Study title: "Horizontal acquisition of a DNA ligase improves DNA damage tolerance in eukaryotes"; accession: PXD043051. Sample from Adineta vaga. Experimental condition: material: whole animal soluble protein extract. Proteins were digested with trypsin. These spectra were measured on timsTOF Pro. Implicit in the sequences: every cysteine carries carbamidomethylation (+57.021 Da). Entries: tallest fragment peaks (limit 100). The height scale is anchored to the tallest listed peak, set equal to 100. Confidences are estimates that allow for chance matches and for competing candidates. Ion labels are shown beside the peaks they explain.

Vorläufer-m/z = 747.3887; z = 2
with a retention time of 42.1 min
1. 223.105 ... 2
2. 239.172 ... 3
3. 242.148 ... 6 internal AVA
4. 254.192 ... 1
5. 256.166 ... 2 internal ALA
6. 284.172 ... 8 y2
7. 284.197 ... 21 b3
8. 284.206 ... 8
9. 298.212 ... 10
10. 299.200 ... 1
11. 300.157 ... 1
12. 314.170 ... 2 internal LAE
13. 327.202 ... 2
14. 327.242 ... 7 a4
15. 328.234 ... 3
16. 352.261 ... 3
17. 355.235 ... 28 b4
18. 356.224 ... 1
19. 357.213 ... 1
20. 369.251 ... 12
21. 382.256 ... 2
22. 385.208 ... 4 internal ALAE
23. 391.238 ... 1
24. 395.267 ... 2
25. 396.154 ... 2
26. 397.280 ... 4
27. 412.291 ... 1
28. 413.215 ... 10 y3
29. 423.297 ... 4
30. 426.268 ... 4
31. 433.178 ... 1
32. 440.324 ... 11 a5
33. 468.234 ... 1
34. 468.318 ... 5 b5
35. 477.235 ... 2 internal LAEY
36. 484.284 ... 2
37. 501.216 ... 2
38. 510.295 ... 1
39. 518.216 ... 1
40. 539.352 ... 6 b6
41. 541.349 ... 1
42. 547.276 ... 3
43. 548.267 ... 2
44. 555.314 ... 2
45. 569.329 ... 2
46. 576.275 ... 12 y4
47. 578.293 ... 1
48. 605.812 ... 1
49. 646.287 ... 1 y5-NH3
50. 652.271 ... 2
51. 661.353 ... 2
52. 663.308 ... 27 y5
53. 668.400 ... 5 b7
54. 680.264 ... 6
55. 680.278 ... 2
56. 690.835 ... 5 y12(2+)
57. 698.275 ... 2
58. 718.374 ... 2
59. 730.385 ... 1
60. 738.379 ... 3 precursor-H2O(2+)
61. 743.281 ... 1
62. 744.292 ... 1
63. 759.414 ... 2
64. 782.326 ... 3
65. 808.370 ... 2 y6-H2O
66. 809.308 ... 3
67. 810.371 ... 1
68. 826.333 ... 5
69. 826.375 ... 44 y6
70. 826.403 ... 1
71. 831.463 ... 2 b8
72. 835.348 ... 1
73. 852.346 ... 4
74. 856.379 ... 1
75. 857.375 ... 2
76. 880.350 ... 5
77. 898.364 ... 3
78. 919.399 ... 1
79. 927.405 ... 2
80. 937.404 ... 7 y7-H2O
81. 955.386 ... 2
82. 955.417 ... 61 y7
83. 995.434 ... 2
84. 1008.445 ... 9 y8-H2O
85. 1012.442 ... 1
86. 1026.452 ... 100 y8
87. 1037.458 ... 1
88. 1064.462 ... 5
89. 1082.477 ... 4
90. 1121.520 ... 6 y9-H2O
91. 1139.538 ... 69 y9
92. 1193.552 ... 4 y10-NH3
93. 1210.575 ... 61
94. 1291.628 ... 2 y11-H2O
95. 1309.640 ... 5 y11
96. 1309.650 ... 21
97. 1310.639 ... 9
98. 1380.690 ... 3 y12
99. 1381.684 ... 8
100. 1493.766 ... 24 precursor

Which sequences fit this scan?
1. IAVALAEYSYEHK 0.99

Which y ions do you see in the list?
y2, y3, y4, y5, y6, y7, y8, y9, y11 and y12.